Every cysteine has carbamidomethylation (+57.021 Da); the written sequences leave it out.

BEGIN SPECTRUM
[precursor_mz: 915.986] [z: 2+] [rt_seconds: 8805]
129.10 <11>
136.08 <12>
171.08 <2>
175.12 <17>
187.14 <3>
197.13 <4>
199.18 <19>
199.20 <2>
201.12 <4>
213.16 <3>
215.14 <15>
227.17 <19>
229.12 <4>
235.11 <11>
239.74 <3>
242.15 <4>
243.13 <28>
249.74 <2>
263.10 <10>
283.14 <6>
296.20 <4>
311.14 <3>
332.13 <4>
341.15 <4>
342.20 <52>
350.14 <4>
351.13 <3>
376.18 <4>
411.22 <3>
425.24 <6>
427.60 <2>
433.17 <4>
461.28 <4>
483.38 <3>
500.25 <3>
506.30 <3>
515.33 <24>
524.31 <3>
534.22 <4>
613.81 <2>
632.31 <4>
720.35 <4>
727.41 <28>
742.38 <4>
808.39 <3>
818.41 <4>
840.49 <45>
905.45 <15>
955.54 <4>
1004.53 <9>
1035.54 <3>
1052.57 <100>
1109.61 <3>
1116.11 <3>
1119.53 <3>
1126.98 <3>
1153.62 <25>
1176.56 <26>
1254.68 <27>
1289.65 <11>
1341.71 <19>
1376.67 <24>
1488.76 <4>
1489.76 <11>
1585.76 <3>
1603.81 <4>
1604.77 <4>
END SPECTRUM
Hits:
1. ELVISIGDVSVSCPSLR, near certain
Modifications: only the fixed ones
Formula: C78H135N21O27S
Theoretical neutral mass: 1829.9557 Da
Share of listed intensity explained: 31%
Cleavages seen: 11 of 16
Neutral mass: 1829.957 Da
Peak annotations: 175.12 y1+; 215.14 a2+; 243.13 b2+; 342.20 b3+; 524.31 b5-H2O+; 632.31 y5+; 818.41 y7+; 905.45 y8+; 1004.53 y9+; 1119.53 y10+; 1176.56 y11+; 1289.65 y12+; 1376.67 y13+; 1489.76 y14+
Probably mixed in: ILDFSTTPDLPDQVLR, 2+, precursor 915.49. Ions: 227.17 b2+; 515.33 y4+; 727.41 y6+; 840.49 y7+; 1052.57 y9+; 1153.62 y10+; 1488.76 y13+

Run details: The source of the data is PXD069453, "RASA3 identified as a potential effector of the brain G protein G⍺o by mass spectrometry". The biological source of the sample is Mus musculus. Sample details: material: whole brain lysate immunoprecipitate; treatment: anti-Gαo IP, GTPγS; dose: 100 µM nucleotide; extract: gel plug in-gel tryptic digest. Cleavage enzyme: trypsin. Tandem mass spectra were obtained on Q Exactive Plus by means of HCD fragmentation.